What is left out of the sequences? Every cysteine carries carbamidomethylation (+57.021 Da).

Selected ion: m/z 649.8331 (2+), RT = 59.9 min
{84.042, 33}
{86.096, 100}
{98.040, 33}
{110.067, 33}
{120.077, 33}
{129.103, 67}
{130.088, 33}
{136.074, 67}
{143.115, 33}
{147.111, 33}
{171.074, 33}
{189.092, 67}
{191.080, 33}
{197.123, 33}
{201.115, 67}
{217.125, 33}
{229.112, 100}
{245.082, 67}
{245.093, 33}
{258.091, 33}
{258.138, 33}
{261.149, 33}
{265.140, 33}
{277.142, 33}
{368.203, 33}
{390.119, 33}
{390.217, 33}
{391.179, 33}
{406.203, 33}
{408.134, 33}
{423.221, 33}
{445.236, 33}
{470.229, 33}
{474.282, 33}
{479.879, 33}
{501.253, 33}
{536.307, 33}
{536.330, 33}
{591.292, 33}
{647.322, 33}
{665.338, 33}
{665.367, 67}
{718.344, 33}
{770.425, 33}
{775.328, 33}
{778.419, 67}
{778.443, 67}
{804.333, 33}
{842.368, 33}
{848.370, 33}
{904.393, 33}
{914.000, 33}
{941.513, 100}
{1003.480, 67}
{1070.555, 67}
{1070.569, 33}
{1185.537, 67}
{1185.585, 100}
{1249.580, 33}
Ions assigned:
86.096  imm L/I
941.513  y7
1185.585  y9
129.103  y1-H2O
136.074  imm Y
778.443  y6
1070.555  y8
130.088  y1-NH3
147.111  y1
406.203  y3-NH3
423.221  y3
536.307  y4
665.338  y5
Suggested sequence: LDEYLELFEK (prob. 99%)
Modifications: none
Chemical formula: C61H91N11O20
Calculated mass: 1297.6442 Da
Precursor error: +5.7 ppm
Bond coverage: 8 of 9

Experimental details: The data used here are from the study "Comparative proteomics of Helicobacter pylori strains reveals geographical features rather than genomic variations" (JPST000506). Experimental condition: organism: Helicobacter pylori. Protease: trypsin.